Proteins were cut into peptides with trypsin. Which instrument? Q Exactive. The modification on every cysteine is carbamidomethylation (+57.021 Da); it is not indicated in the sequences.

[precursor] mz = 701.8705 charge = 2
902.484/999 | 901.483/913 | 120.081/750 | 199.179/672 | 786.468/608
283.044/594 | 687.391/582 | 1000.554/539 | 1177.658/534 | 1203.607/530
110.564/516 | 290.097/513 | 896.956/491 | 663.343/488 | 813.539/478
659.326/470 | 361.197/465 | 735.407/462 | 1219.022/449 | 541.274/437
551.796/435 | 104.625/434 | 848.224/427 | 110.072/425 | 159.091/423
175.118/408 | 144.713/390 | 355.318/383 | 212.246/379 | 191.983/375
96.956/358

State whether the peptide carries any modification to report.
No, there is none to report.

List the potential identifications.
ISSDVDVNLVWR
P(correct): 99%

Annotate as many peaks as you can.
902.484 is y7+i; 901.483 is y7; 687.391 is y5; 1000.554 is y8; 290.097 is int SSD; 361.197 is y2; 159.091 is W immonium; 175.118 is y1

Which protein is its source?
Microsomal triglyceride transfer protein (MTTP, A0A671WSL7), residues 49 to 60.